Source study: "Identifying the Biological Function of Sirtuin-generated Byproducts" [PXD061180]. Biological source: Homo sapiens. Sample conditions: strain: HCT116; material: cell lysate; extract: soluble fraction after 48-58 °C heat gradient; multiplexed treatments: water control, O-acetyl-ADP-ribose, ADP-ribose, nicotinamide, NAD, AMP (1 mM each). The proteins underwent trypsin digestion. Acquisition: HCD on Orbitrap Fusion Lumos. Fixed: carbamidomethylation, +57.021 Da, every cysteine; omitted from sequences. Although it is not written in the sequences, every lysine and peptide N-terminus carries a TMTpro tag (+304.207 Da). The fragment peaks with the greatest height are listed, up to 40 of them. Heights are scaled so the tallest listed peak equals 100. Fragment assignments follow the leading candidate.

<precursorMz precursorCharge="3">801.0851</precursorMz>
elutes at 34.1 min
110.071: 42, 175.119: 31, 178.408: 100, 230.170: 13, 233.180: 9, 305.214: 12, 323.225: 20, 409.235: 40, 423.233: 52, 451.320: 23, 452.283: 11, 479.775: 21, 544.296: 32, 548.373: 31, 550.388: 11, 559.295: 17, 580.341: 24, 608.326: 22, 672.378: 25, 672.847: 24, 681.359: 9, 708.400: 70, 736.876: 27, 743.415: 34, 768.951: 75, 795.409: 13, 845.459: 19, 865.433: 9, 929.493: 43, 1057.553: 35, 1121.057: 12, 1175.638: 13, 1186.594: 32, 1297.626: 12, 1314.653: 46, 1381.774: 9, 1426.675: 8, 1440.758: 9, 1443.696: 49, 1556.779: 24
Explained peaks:
y1	175.12
y4	559.30
y5	672.38
y6	743.42
y7	929.49
y8	1057.55
y9	1186.59
y10	1314.65
y11	1443.70
y12	1556.78
b1	452.28
b2	580.34
b3	708.40
b4	845.46
b4 2+	423.23
b5 2+	479.78
b6 2+	544.30
b7 2+	608.33
b8 2+	672.85
b9 2+	736.88
b11 2+	865.43
y10-NH3	1297.63
y11-NH3	1426.68
precursor-NH3 3+	795.41
imm. H	110.07
intact tag	305.21
Proposed peptides:
* FQQHLEQEQWALQQQR - 99%
Monoisotopic mass: 2400.2259 Da | Backbone bonds with an ion: 13 of 15 | Species: Homo sapiens | Order taken from the database: none